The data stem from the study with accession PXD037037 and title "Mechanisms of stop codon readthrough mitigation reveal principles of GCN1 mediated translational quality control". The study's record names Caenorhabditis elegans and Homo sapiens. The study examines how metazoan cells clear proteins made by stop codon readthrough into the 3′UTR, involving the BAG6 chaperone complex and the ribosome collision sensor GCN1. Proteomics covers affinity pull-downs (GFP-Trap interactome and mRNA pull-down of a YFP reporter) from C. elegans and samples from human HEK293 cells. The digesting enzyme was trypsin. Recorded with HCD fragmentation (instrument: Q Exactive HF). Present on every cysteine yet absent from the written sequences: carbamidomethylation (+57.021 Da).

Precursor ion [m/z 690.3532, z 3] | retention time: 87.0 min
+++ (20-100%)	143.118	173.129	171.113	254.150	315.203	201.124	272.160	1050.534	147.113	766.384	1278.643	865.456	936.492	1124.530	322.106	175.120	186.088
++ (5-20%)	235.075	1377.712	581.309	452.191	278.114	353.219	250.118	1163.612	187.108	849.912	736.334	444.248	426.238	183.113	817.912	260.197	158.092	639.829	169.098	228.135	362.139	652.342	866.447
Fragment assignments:
143.118  a2
171.113  b2
254.150  b3-H2O
315.203  y3
201.124  y2-NH3
272.160  b3
1050.534  y10
147.113  y1
766.384  y7
1278.643  y12
865.456  y8
936.492  y9
322.106  SSM[+15.9949] internal
186.088  NA internal
235.075  SM[+15.9949] internal
1377.712  y13
581.309  y5
452.191  NAHE internal
353.219  b4-H2O
1163.612  y11
187.108  VS internal
849.912  y16++
444.248  y4
426.238  y4-H2O
817.912  y16-CH4SO++
158.092  NA-CO internal
639.829  y12++
169.098  PA internal
228.135  LN internal
362.139  M[+15.9949]VD internal
652.342  y6
Proposed peptides:
* AVTVSSM[+15.9949]VDLNAVNAHEPAK (0.99)
Calculated mass: 2068.0259 Da | Precursor mass error: +5.7 ppm | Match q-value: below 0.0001 | Protein's organism: Caenorhabditis elegans | Precursor neutral mass: 2068.038 Da | Stretches of unproven order: A1-V2, S5-M7, P18-A19